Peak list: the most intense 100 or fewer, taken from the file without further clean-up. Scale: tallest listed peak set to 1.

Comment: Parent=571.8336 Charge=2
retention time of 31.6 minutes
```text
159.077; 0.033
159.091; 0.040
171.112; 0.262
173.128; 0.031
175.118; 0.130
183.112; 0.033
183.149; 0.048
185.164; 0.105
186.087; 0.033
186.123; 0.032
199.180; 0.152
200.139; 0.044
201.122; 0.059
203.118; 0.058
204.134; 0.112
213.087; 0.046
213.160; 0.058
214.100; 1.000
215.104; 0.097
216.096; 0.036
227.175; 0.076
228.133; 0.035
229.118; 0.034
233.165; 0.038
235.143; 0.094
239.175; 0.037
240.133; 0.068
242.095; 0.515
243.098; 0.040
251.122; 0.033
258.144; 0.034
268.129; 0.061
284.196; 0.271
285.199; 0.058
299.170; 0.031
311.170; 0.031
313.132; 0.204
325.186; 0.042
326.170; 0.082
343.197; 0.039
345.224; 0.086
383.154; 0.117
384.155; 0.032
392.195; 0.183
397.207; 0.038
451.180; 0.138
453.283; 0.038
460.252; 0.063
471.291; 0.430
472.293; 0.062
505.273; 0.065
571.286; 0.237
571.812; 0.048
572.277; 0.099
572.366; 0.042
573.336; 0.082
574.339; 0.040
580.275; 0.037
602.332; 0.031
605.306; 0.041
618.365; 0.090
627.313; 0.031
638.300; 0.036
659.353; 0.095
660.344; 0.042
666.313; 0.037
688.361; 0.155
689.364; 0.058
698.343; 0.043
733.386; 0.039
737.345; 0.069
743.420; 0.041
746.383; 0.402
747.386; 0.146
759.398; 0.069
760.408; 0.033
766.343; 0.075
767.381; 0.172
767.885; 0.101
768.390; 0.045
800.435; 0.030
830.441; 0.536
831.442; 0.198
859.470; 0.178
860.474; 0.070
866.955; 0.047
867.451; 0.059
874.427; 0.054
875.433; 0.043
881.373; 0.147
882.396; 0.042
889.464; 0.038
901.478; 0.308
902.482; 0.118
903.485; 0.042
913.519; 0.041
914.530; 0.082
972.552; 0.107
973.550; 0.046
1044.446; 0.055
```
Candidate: AVLLSGMPGIGK (near certain)
Modifications: none
Bond coverage: 7 of 11
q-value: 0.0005
Order not shown by the fragments: A1-V2, P8-I10, G11-K12
Interpreted peaks: 471.291 is y5, 746.383 is y8, 284.196 is b3, 171.112 is b2, 859.470 is y9, 747.386 is y8 isotope, 204.134 is y2, 972.552 is y10, 659.353 is y7, 860.474 is y9 isotope, 240.133 is int. LSG-H2O, 472.293 is y5 isotope, 285.199 is b3 isotope, 973.550 is y10 isotope, 325.186 is int. PGIG, 228.133 is int. GIG, 258.144 is int. LSG, 186.123 is y2-H2O, 602.332 is y6

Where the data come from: The sample under study is from Nicotiana benthamiana. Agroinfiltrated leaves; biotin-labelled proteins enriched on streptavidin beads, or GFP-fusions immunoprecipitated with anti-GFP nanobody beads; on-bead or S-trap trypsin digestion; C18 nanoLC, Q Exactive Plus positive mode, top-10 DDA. Experimental condition: material: leaf. The digesting enzyme was trypsin. Spectra were acquired by HCD fragmentation.